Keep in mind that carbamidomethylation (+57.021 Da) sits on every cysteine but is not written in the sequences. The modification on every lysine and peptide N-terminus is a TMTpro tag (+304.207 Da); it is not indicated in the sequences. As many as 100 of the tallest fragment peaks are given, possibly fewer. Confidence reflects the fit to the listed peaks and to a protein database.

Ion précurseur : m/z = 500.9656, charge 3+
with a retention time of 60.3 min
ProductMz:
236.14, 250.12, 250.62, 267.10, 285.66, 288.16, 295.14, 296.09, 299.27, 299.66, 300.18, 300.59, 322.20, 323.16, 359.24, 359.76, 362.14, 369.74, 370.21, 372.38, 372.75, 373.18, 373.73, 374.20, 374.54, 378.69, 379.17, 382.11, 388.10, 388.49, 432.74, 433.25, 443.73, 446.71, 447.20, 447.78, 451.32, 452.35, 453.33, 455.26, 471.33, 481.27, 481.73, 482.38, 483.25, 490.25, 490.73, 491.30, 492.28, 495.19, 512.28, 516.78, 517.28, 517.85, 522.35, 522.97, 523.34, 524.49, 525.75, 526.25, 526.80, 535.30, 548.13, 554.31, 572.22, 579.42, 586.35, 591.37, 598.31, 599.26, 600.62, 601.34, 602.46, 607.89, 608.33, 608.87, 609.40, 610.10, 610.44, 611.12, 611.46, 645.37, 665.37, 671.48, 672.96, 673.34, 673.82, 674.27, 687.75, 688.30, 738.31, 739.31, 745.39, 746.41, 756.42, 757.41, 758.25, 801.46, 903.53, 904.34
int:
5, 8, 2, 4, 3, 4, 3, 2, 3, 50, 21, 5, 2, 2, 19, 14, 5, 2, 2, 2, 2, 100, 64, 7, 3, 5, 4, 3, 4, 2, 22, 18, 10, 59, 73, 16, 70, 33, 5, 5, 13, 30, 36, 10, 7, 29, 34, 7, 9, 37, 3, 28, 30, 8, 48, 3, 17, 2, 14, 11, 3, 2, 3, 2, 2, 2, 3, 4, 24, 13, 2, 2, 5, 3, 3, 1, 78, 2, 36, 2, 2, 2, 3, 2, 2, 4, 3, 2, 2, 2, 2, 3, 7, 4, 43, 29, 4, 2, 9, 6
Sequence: GHVFFSAK
Match confidence: 99%
Other contenders: none
Formula: C59[13C]14H111N13[15N]4O16
Monoisotopic mass: 1499.8746 Da
Share of listed intensity explained: 53%
Bonds covered: 7 of 7
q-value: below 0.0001
Source protein: Glycoside hydrolase (KY5_1385c, A0A291Q4G2)
Protein positions: 378-385
Stretches of unproven order: none
Interpreted peaks: 373.18 b4++; 609.40 y3; 447.20 b5++; 451.32 y1; 299.66 b3++; 522.35 y2; 756.42 y4; 495.19 prec-H2O+++; 490.73 b6++; 481.27 b2-H2O or b6-H2O++; 516.78 b7-H2O++; 598.31 b3; 433.25 y1-H2O; 525.75 b7++; 471.33 a2; 443.73 y5-NH3++ or y5-H2O++; 903.53 y5; 250.12 b2++; 745.39 b4; 904.34 y5 13C; 378.69 y4++; 362.14 b1; 591.37 y3-H2O; 746.41 b4 13C

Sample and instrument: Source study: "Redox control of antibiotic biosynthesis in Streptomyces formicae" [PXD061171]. This one is from Streptomyces formicae. Experimental condition: material: whole-cell biomass; medium: SFM agar; time: 5 days growth. The peptides result from digestion with trypsin. Precursors were fragmented using CID; instrument: Orbitrap Eclipse. Fragment m/z values are accurate only to about 0.5.